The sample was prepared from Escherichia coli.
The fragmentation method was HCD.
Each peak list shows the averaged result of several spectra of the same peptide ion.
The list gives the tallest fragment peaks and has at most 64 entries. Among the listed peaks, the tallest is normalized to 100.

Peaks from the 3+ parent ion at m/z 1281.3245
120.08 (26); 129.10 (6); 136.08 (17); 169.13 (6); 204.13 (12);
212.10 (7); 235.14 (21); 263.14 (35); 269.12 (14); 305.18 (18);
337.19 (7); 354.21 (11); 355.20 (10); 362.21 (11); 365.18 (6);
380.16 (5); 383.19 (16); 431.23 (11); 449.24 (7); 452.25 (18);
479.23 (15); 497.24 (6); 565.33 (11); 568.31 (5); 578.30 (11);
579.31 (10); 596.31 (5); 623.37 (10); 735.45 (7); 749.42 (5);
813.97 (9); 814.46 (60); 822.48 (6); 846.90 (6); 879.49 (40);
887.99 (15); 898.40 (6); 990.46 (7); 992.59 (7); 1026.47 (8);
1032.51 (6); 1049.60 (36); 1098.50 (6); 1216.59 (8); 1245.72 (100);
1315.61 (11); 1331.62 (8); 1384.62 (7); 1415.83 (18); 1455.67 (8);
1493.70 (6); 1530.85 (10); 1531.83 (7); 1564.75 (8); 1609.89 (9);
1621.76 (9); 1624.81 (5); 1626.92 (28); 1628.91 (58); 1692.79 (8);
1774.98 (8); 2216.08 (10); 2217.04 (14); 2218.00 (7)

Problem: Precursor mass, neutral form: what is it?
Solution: It is 3840.952 Da, since (m/z − 1.00728) × 3 gives that value.

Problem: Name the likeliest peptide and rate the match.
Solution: YVVSFPEGTHVNYAGAFASAFPNGLPVGIGSGLLFTGK
Est. probability: 99%

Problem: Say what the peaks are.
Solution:
120.08,F immonium
129.10,y1-H2O
136.08,Y immonium
204.13,y2
212.10,int. PN
235.14,a2
263.14,b2
269.12,int. PNG
305.18,y3
362.21,b3
431.23,b4-H2O
449.24,b4
452.25,y4
565.33,y5
568.31,a5
578.30,b5-H2O
596.31,b5
623.37,y13²⁺
813.97,y17²⁺
822.48,y8
846.90,b16²⁺
879.49,y9
990.46,b19-H2O²⁺
992.59,y10
1026.47,b20-NH3²⁺
1049.60,y11
1216.59,b11
1245.72,y13
1415.83,y15
1493.70,b13
1564.75,b14
1609.89,y17-NH3
1621.76,b15
1626.92,y17
1692.79,b16

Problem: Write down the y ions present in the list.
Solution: y2, y3, y4, y5, y8, y9, y10, y11, y13, y15 and y17.

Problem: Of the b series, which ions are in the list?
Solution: b2, b3, b4, b5, b11, b13, b14, b15 and b16.

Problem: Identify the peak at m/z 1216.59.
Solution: m/z 1216.59 = b11; the first 11 residues (YVVSFPEGTHV), charge 1+.

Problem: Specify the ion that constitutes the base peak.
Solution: The signal at m/z 1245.72 corresponds to y13, namely the last 13 residues (PVGIGSGLLFTGK), charge 1+.